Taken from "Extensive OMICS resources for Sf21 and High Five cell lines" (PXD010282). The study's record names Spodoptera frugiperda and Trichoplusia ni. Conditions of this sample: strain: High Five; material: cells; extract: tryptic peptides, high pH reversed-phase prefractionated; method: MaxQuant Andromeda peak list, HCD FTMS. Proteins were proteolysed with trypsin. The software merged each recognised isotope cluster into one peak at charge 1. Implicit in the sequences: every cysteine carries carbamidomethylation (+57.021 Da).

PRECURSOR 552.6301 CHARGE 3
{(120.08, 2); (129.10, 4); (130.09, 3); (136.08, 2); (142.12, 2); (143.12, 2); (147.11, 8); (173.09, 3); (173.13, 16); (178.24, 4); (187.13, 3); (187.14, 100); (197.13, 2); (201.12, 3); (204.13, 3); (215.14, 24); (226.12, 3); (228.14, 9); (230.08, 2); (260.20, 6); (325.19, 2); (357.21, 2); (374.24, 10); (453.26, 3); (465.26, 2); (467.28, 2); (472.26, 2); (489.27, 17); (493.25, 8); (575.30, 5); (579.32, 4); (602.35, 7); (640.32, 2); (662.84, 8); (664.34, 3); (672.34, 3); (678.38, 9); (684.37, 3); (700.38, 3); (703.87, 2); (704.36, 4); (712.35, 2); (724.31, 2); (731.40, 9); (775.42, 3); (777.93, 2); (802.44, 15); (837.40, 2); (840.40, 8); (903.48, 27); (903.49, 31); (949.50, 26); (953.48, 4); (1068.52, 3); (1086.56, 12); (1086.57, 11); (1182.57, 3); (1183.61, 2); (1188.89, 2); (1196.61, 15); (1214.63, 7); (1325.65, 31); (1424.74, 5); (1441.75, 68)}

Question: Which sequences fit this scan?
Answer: TLVQQHFAEIN[+0.9840]NLK (0.98)

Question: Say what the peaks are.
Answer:
- 147.11: y1
- 260.20: y2
- 374.24: y3
- 489.27: y4
- 602.35: y5
- 731.40: y6
- 802.44: y7
- 949.50: y8
- 1086.56: y9
- 1214.63: y10
- 1441.75: y12
- 777.93: y13++
- 215.14: b2
- 129.10: y1-H2O
- 130.09: y1-NH3
- 357.21: y3-NH3
- 1196.61: y10-H2O
- 1325.65: y11-NH3
- 662.84: y11-H2O++
- 1424.74: y12-NH3
- 197.13: b2-H2O
- 575.30: b10-H2O++
- 187.14: a2
- 228.14: int. VQ
- 230.08: int. N[+0.9840]N
- 493.25: int. VQQH
- 120.08: imm(F)

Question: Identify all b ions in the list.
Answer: b2.

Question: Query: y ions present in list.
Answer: y1, y2, y3, y4, y5, y6, y7, y8, y9, y10, y12 and y13.

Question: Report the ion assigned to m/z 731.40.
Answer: The ion y6 accounts for m/z 731.40: the last 6 residues (EINNLK), charge 1+.

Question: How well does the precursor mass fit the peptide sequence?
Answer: A theoretical m/z of 552.6299 puts the error at +0.4 ppm.